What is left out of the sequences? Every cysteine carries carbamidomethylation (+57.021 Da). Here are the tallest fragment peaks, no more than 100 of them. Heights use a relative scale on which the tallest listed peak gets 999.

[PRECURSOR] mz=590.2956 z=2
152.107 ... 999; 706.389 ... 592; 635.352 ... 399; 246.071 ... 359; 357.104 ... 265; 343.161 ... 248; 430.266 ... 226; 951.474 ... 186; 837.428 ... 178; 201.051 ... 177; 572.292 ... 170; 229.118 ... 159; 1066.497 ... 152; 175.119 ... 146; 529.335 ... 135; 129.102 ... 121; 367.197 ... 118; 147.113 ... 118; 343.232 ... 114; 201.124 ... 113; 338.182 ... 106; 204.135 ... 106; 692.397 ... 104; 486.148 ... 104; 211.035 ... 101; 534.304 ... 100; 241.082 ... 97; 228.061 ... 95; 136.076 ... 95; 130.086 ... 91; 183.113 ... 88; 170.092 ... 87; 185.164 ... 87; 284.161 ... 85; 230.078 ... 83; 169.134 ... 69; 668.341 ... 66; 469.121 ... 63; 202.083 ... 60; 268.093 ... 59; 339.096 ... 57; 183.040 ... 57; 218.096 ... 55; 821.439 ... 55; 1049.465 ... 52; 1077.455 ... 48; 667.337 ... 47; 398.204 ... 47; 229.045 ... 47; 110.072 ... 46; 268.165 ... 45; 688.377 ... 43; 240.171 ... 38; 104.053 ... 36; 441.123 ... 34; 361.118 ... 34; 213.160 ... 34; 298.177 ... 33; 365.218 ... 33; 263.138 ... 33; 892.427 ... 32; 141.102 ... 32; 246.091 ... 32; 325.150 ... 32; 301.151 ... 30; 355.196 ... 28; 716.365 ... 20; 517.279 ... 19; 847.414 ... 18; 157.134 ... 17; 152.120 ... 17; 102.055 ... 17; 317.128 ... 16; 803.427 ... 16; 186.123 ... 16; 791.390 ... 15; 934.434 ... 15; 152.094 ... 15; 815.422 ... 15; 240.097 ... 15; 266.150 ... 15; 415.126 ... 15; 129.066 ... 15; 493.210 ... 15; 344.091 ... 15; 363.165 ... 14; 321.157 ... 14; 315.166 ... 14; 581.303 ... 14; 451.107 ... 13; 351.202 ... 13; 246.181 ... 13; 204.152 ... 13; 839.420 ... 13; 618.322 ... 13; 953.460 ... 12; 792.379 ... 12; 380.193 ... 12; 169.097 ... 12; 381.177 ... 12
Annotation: 175.12 = y1, 338.18 = y2, 534.30 = y3, 635.35 = y4, 706.39 = y5, 837.43 = y6, 951.47 = y7, 1066.50 = y8, 229.12 = b2, 343.16 = b3, 321.16 = y2-NH3, 517.28 = y3-NH3, 618.32 = y4-NH3, 688.38 = y5-H2O, 1049.47 = y8-NH3, 325.15 = b3-H2O, 201.12 = a2, 315.17 = a3, 317.13 = internal NMA, 361.12 = internal DNM, 104.05 = imm. M, 136.08 = imm. Y
Suggested sequence: LDNMATK(cr)YR
Probability: 0.99
Mods: crotonylation on K7 | Error: +1.1 ppm | Explained intensity: 33% | Cleavages seen: 8 of 8 | Source protein: Major outer membrane lipoprotein Lpp (lpp, P69778) | Residues: 69-77 | Neutral mass: 1178.577 Da | Order not shown by the fragments: none

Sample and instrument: In terms of species, the sample is from Escherichia coli. Whole-cell protein digested with trypsin; crotonyl-lysine peptides enriched with anti-crotonyl resin; nanoLC on a 15 cm C18 column with a 40 min gradient; NSI Q Exactive Plus MS/MS. The sample: material: whole-cell protein; genotype: wild type; extract: crotonyl-lysine peptide enrichment. Digested with trypsin. The technique used to fragment the peptides was HCD.